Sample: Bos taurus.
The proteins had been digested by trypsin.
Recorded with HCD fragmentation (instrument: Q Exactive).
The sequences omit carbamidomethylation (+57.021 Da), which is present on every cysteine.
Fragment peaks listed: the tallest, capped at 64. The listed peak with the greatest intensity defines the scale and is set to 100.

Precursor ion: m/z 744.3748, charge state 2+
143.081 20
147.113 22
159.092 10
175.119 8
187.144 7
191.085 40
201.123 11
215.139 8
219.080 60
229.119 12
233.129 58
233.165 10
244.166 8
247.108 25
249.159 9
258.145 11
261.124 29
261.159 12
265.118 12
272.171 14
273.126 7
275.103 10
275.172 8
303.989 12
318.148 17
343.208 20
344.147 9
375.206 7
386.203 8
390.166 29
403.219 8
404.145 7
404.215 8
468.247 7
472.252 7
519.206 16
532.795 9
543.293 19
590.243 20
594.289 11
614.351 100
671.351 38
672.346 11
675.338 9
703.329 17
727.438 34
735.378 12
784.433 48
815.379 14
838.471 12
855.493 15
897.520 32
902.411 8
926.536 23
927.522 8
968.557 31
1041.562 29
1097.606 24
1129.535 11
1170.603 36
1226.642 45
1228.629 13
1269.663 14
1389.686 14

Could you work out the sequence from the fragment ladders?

Charge 2+ and m/z 744.3748 put the neutral mass of the precursor at 1486.735 Da.

y ions: C-terminus first, starting mass water plus a proton (19.018):
y1 147.113: +128.095 = K
y2 275.172: +128.059 = Q
y3 404.215: +129.043 = E
y5 614.351: +210.136 = possibly L/I + P
y6 727.438: +113.087 = L/I
y7 855.493: +128.055 = Q
y8 926.536: +71.043 = A
y9 1041.562: +115.026 = D
y10 1170.603: +129.041 = E
y11 1269.663: +99.060 = V
Difference between MH+ and the last y ion: 218.08 = possibly A + M(+15.99), or M + S

With a proton (1.007) as the starting point, the b ladder from the N-terminus reads:
b2 219.080: +218.073 = possibly A + M(+15.99), or M + S
b3 318.148: +99.068 = V

Putting the steps together: <218.073>VEDAQL<210.136>EQK. This is not a full sequence. Any L could be I.

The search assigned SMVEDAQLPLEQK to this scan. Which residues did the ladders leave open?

SM accounts for the 218.073 gap (calc. 218.073).
PL accounts for the 210.136 gap (calc. 210.137).
Its calculated mass is 1486.734 Da, and the precursor gives 1486.735.

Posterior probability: 0.99
Peak identities:
147.113  y1
275.172  y2
404.215  y3
614.351  y5
727.438  y6
855.493  y7
926.536  y8
1041.562  y9
1170.603  y10
1269.663  y11
219.080  b2
318.148  b3
258.145  y2-NH3
386.203  y3-H2O
838.471  y7-NH3
191.085  a2
735.378  prec-H2O++
344.147  VED internal
468.247  PLEQ internal